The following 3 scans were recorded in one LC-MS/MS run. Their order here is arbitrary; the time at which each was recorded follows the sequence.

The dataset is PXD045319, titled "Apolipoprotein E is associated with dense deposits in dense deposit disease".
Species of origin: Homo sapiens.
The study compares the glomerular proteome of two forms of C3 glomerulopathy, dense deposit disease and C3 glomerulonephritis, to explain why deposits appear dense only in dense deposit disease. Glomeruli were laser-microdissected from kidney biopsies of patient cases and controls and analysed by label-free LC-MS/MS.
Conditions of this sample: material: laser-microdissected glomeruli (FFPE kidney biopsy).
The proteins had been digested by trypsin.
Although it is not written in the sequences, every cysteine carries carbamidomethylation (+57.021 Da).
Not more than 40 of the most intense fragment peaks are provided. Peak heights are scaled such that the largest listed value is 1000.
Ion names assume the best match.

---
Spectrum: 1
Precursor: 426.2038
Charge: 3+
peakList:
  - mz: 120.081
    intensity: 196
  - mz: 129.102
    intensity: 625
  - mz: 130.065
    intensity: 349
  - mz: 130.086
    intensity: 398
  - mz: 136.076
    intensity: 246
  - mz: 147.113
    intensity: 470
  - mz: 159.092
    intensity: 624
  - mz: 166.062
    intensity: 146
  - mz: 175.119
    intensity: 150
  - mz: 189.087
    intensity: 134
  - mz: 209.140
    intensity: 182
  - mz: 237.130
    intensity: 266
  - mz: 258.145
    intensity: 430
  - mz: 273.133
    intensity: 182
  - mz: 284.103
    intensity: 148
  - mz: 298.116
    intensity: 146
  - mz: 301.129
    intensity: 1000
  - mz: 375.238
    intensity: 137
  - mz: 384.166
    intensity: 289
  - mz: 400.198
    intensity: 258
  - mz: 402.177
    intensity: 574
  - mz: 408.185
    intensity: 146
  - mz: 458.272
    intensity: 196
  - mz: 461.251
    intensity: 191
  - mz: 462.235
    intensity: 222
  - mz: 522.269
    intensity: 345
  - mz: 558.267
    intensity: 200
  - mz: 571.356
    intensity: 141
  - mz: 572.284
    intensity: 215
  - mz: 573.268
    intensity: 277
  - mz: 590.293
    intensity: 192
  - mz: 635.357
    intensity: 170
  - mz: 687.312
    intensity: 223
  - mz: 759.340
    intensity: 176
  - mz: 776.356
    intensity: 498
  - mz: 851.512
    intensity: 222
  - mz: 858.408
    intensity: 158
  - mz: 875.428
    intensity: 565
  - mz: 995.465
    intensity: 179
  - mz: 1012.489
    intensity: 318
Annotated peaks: 129.102 is y1-18 | 130.086 is y1-17 | 136.076 is Imm-Y | 147.113 is y1 | 159.092 is Imm-W | 258.145 is y2-18 | 273.133 is YH-28 internal | 301.129 is YH internal | 384.166 is b3-18 | 400.198 is YHV internal | 402.177 is b3 | 408.185 is b7^2 | 462.235 is y3 | 558.267 is b5 | 572.284 is y4-18 | 573.268 is y4-17 | 590.293 is y4 | 687.312 is b6 | 776.356 is y6 | 858.408 is y7-17 | 875.428 is y7 | 995.465 is y8-17 | 1012.489 is y8
Sequence: TYHVGEQWQ[Deamidated]K
Confidence: probable
Alternatives: TYHVGEQ[Deamidated]WQK (outside chance)
Localization is not certain.
Eluted at 20.1 min

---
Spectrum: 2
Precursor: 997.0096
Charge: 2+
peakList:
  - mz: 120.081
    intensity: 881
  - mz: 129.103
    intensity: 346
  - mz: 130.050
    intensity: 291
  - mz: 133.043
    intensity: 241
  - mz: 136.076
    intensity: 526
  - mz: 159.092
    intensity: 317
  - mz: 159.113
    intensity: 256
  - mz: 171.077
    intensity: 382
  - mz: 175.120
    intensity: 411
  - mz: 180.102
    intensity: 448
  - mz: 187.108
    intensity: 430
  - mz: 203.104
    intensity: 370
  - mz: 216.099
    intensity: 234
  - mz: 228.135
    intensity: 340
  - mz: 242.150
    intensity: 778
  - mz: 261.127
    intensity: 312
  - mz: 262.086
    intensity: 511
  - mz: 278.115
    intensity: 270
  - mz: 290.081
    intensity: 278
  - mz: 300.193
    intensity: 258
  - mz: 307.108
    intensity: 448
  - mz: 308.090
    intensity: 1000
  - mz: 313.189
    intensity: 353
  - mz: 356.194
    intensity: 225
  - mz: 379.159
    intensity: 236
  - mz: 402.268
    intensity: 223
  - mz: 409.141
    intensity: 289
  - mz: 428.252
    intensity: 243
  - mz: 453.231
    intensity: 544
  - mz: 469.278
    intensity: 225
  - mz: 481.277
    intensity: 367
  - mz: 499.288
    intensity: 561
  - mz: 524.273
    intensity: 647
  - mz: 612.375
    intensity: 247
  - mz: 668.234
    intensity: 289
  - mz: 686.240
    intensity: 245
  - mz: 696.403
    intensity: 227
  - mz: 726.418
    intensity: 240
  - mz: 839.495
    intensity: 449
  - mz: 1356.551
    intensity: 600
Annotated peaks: 130.050 is y1-18 | 133.043 is Imm-C(cam) | 136.076 is Imm-Y | 159.113 is a2 | 187.108 is b2 | 290.081 is y2-18 | 300.193 is b3 | 308.090 is y2 | 313.189 is LQA internal | 356.194 is NLQ internal | 379.159 is YNT internal | 409.141 is y3 | 428.252 is b4 | 469.278 is INLQ internal | 481.277 is b5-18 | 499.288 is b5 | 612.375 is b6 | 668.234 is y5-18 | 686.240 is y5 | 726.418 is b7 | 839.495 is b8
Sequence: SVLQAINLQVQIYNTCQ[Deamidated]
Confidence: probable
Alternatives: nothing close
Eluted at 69.4 min

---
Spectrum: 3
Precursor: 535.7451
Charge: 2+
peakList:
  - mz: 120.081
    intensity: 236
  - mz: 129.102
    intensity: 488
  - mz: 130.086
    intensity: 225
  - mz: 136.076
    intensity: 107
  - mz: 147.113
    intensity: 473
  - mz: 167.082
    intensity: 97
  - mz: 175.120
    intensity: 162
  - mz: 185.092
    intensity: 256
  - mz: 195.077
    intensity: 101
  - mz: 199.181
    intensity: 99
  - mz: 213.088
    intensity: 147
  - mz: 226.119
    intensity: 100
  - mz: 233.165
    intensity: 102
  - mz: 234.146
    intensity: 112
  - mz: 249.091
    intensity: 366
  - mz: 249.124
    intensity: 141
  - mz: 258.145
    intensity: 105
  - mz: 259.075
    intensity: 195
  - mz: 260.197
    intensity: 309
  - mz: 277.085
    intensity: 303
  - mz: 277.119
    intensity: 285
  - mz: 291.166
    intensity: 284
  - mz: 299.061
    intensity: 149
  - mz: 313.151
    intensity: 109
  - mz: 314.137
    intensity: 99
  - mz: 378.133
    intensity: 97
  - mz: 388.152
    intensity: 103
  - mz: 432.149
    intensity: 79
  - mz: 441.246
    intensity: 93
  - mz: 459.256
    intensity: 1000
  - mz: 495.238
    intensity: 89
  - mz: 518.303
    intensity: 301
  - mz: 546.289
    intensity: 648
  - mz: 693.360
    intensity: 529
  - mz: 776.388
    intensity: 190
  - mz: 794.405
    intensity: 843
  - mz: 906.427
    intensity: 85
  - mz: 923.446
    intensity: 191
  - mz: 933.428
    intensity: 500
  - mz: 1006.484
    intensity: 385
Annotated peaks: 120.081 is Imm-F | 129.102 is y1-18 | 130.086 is y1-17 | 147.113 is y1 | 167.082 is SP-18 internal | 185.092 is SP internal | 213.088 is b2-64 | 226.119 is PAG internal | 234.146 is y2 | 249.091 is a2 | 249.124 is TF internal | 259.075 is b2-18 | 277.085 is b2 | 291.166 is y3 | 313.151 is SPAG internal | 314.137 is b3-64 | 378.133 is b3 | 441.246 is y5-18 | 459.256 is y5 | 546.289 is y6 | 693.360 is y7 | 776.388 is y8-18 | 794.405 is y8 | 906.427 is y9-17 | 923.446 is y9
Sequence: M[Oxidation]Q[Deamidated]TFSPAGSK
Confidence: secure
Alternatives: nothing close
Eluted at 14.1 min